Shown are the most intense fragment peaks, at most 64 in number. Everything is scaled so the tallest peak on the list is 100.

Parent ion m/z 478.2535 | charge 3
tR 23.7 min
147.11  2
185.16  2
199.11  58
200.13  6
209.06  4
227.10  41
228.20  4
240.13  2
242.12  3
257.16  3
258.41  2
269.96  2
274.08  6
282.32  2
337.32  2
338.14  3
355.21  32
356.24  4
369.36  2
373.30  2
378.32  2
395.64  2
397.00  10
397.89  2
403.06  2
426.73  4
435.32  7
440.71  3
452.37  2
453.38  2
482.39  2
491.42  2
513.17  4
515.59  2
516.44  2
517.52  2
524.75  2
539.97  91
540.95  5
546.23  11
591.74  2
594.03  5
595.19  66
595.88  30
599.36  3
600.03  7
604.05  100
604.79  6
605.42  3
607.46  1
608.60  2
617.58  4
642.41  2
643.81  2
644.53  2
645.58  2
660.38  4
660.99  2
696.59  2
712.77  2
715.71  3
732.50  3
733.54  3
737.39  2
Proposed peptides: {"LIQPEDSSKPYR": 0.99}
Modifications: none; Theoretical neutral mass: 1431.7358 Da; Explained intensity: 59%; Cleavages seen: 4 of 11
Explained peaks:
147.11  2 "?"
185.16  2 "?"
199.11  58 "a2"
200.13  6 "?"
209.06  4 "?"
227.10  41 "b2"
228.20  4 "?"
240.13  2 "?"
242.12  3 "?"
257.16  3 "?"
258.41  2 "?"
269.96  2 "?"
274.08  6 "?"
282.32  2 "?"
337.32  2 "?"
338.14  3 "?"
355.21  32 "b3"
356.24  4 "b3 M+1"
369.36  2 "y6^2"
373.30  2 "?"
378.32  2 "?"
395.64  2 "?"
397.00  10 "y10-H2O^3"
397.89  2 "?"
403.06  2 "?"
426.73  4 "?"
435.32  7 "?"
440.71  3 "?"
452.37  2 "?"
453.38  2 "?"
482.39  2 "?"
491.42  2 "?"
513.17  4 "?"
515.59  2 "?"
516.44  2 "?"
517.52  2 "?"
524.75  2 "?"
539.97  91 "y9^2"
540.95  5 "?"
546.23  11 "y4-NH3"
591.74  2 "?"
594.03  5 "?"
595.19  66 "?"
595.88  30 "?"
599.36  3 "?"
600.03  7 "?"
604.05  100 "y10^2"
604.79  6 "?"
605.42  3 "?"
607.46  1 "?"
608.60  2 "?"
617.58  4 "?"
642.41  2 "?"
643.81  2 "?"
644.53  2 "?"
645.58  2 "?"
660.38  4 "y11^2"
660.99  2 "?"
696.59  2 "?"
712.77  2 "?"
715.71  3 "?"
732.50  3 "?"
733.54  3 "?"
737.39  2 "y6"

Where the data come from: Species sampled: Ovis aries. Recorded for this sample: strain: Ile-de-France; material: granulosa cells from preovulatory follicles; fraction: gel band 2. The digesting enzyme was trypsin. Which instrument? LTQ Orbitrap Velos. Fragment m/z values are accurate only to about 0.5.